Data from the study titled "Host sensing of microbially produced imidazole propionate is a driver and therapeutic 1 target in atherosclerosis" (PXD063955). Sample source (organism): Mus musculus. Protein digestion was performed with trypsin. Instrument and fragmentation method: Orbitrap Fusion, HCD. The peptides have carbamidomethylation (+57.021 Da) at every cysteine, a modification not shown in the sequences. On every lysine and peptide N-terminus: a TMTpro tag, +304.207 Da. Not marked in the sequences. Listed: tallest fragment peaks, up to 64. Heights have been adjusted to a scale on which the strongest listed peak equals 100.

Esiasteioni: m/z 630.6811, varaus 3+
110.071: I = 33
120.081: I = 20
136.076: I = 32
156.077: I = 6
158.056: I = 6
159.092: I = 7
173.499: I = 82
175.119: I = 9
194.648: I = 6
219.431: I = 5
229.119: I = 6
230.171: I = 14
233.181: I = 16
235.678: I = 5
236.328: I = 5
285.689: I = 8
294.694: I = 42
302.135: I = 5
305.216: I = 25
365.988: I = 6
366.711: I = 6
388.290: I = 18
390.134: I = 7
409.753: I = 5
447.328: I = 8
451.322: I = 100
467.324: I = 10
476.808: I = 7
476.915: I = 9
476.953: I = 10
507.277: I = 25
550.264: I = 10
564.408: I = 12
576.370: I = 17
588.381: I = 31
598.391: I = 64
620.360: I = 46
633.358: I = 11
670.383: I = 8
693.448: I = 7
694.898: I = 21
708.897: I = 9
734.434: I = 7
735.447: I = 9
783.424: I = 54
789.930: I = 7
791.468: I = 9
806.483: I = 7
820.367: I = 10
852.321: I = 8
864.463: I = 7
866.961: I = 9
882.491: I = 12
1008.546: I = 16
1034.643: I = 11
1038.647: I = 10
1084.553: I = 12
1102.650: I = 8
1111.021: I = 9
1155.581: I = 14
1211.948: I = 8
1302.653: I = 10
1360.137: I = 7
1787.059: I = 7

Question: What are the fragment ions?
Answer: [(451.322, "y1"), (588.381, "y2"), (294.694, "y2 2+"), (735.447, "y3"), (806.483, "y4"), (1008.546, "y6"), (507.277, "b2"), (620.360, "b3"), (783.424, "b4"), (882.491, "b5"), (1084.553, "b7"), (1155.581, "b8"), (1302.653, "b9"), (229.119, "int. DL"), (302.135, "int. VSD"), (110.071, "Imm-H"), (120.081, "Imm-F"), (136.076, "Imm-Y"), (305.216, "whole tag")]

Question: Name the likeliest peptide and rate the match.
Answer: SDLYVSDAFHK
Probability: 0.99

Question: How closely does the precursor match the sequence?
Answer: A theoretical m/z of 630.6799 puts the error at +1.8 ppm.

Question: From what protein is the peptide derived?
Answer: Antithrombin-III (SERPINC1, P41361, Bos taurus), residues 393 to 403.

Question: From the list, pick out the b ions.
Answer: b2, b3, b4, b5, b7, b8 and b9.

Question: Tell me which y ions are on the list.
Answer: y1, y2, y3, y4 and y6.